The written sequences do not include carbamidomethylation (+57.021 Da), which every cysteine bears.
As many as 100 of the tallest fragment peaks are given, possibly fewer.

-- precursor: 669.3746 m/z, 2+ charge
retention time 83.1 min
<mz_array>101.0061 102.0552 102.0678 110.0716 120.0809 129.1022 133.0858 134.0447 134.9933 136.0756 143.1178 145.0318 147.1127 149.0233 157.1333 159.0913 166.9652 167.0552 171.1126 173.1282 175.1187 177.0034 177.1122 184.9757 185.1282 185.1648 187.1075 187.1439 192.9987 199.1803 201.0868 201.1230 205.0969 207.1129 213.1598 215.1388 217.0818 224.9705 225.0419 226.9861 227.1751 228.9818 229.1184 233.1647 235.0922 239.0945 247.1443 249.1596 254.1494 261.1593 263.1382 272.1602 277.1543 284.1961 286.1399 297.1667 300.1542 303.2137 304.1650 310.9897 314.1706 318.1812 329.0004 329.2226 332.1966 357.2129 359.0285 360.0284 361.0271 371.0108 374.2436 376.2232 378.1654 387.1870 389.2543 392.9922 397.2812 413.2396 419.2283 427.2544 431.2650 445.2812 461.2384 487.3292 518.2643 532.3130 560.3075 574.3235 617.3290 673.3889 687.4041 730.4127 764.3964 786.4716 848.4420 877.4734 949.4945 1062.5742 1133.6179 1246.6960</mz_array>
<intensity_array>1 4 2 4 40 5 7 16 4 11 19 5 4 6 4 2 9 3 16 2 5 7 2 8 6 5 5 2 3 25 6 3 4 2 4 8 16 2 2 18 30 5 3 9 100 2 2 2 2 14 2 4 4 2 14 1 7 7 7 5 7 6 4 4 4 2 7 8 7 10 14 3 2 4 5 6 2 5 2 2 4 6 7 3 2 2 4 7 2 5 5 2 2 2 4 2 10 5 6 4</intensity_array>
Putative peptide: ILFLAEVFGITD (confidence 0.99)
Chemical formula: C65H100N12O18; Calculated mass: 1336.7279 Da; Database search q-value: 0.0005; Residues the ladder does not order: A5-E6, F8-I10
Matched peaks: 235.0922 y2 | 120.0809 Imm-F | 227.1751 b2 | 199.1803 a2 | 217.0818 y2-H2O | 134.0447 y1 | 374.2436 b3 | 461.2384 internal FLAE | 314.1706 internal LAE | 300.1542 internal AEV | 304.1650 internal VFG | 318.1812 internal FGI | 445.2812 internal LFLA | 687.4041 b6 | 413.2396 internal LAEV | 272.1602 internal GIT | 332.1966 internal FLA | 387.1870 y4-H2O | 102.0552 Imm-E | 487.3292 b4 | 419.2283 internal FGIT | 254.1494 internal GIT-H2O | 786.4716 b7

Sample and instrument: Species: Roseburia intestinalis L1-82. Conditions of this sample: strain: L1-82; genome: PRJNA30005; medium: YCFA with 0.5% glucose; time: mid-exponential phase. Digestion of the proteins employed trypsin. The fragmentation method was HCD, and the measurements were made on Q Exactive.